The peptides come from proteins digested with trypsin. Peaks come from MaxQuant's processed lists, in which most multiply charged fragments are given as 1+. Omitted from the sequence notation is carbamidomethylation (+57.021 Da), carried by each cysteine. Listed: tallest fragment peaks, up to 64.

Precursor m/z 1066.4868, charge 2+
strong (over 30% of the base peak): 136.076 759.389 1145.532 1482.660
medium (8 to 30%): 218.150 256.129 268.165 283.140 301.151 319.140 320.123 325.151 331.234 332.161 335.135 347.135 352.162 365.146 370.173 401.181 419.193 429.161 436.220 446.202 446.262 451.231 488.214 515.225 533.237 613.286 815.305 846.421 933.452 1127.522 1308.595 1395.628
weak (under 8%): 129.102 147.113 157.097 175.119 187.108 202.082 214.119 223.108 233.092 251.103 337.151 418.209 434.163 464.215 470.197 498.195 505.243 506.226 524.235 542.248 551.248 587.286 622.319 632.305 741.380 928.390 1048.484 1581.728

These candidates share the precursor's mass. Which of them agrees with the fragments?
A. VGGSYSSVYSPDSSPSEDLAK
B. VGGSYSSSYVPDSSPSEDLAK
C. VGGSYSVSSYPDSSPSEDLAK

C = VGGSYSVSSYPDSSPSEDLAK. Matched b and y ion counts: 16 for A, 15 for B and 18 for C.

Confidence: 99%
Interpreted peaks: 129.102 is a2+; 136.076 is Imm-Y; 147.113 is y1+; 157.097 is b2+; 187.108 is int(SV); 202.082 is int(GGS); 214.119 is b3+; 218.150 is y2+; 223.108 is int(SY-CO); 233.092 is int(SY-H2O); 251.103 is int(SY); 283.140 is b4-H2O+; 301.151 is b4+; 331.234 is y3+; 365.146 is int(GGSY); 429.161 is int(PSED); 436.220 is a5+; 446.202 is b5-H2O+; 446.262 is y4+; 464.215 is b5+; 533.237 is b6-H2O+; 542.248 is int(PSEDL); 551.248 is b6+; 613.286 is int(PSEDLA); 632.305 is b7-H2O+; 741.380 is y7-H2O+; 759.389 is y7+; 846.421 is y8+; 933.452 is y9+; 1048.484 is y10+; 1127.522 is y11-H2O+; 1145.532 is y11+; 1308.595 is y12+; 1395.628 is y13+; 1482.660 is y14+; 1581.728 is y15+